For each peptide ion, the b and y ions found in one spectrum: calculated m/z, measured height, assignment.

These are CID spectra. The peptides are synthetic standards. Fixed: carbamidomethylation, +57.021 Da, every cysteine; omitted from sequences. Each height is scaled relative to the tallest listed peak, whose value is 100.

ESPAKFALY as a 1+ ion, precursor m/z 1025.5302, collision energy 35
[513.27, 3] = b5
[641.37, 7] = y5
[660.34, 10] = b6
[712.40, 2] = y6
[731.37, 18] = b7
[809.46, 28] = y7
[844.46, 100] = b8
[896.49, 11] = y8

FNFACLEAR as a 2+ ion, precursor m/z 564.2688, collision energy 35
[175.12, 3] = y1
[246.16, 16] = y2
[262.12, 52] = b2
[375.20, 19] = y3
[409.19, 28] = b3
[433.71, 15] = y7 2+
[480.22, 15] = b4
[488.28, 24] = y4
[490.73, 5] = y8 2+
[640.25, 6] = b5
[648.31, 72] = y5
[719.35, 76] = y6
[753.34, 6] = b6
[866.42, 100] = y7
[882.38, 7] = b7
[953.42, 3] = b8
[980.46, 5] = y8

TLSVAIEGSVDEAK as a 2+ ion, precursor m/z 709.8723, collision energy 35
[215.14, 4] = b2
[218.15, 5] = y2
[302.17, 5] = b3
[347.19, 8] = y3
[353.17, 2] = y7 2+
[401.24, 3] = b4
[462.22, 24] = y4
[472.28, 14] = b5
[509.76, 2] = y10 2+
[559.29, 5] = y11 2+
[561.29, 15] = y5
[585.36, 17] = b6
[602.81, 23] = y12 2+
[648.32, 32] = y6
[659.35, 2] = y13 2+
[705.34, 10] = y7
[771.42, 11] = b8
[834.38, 100] = y8
[858.46, 3] = b9
[947.47, 72] = y9
[957.53, 5] = b10
[1018.51, 73] = y10
[1072.55, 11] = b11
[1117.57, 16] = y11
[1201.59, 9] = b12
[1204.61, 45] = y12
[1272.63, 8] = b13

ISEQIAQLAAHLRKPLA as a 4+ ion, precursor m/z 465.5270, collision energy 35
[201.12, 3] = b2
[300.19, 1] = y3
[326.21, 3] = y9 3+
[330.17, 3] = b3
[349.24, 1] = y6 2+
[363.90, 8] = y10 3+
[406.59, 8] = y11 3+
[417.77, 2] = y7 2+
[428.29, 9] = y4
[430.27, 18] = y12 3+
[453.29, 14] = y8 2+
[458.22, 8] = b4
[488.81, 28] = y9 2+
[510.65, 3] = y14 3+
[545.35, 69] = y10 2+
[553.66, 14] = y15 3+
[571.31, 21] = b5
[582.67, 100] = y16 3+
[584.39, 4] = y5
[590.68, 2] = b16 3+
[609.38, 78] = y11 2+
[642.35, 8] = b6
[644.90, 10] = y12 2+
[701.44, 4] = y13 2+
[765.47, 3] = y14 2+
[770.40, 7] = b7